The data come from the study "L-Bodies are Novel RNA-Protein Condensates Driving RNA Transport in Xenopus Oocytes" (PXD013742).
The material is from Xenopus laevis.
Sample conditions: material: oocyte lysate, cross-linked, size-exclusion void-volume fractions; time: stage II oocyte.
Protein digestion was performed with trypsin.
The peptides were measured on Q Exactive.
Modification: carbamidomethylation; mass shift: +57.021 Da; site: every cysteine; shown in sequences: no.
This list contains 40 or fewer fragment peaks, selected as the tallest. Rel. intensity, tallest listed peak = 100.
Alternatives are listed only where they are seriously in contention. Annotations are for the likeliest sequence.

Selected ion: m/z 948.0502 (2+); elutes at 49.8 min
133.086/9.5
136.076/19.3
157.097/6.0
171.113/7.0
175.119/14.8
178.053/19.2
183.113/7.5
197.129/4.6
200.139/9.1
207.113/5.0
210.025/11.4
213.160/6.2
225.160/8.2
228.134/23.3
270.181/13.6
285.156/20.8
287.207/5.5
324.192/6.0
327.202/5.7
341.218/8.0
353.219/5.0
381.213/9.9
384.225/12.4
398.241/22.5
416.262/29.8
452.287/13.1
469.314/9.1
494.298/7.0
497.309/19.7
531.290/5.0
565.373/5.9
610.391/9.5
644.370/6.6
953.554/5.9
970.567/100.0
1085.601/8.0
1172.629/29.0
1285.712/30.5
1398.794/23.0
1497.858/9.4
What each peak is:
175.119 y1
416.262 y3
531.290 y4
644.370 y5
970.567 y8
1085.601 y9
1172.629 y10
1285.712 y11
1398.794 y12
1497.858 y13
171.113 b2
270.181 b3
398.241 b4
497.309 b5
610.391 b6
381.213 b4-NH3
469.314 a5
157.097 int(GV)
200.139 int(VQ-CO)
213.160 int(VI)
228.134 int(VQ)
285.156 int(GVQ)
327.202 int(VQV)
341.218 int(QVI)
384.225 int(GVQV)
Candidates:
- LGVQVIISDPTKLDQIR, 99%
Modifications: none
Formula: C84H147N23O26
Mass error: -1.5 ppm
Matched intensity: 77%
Bonds covered: 12 of 16
Measured neutral mass: 1894.086 Da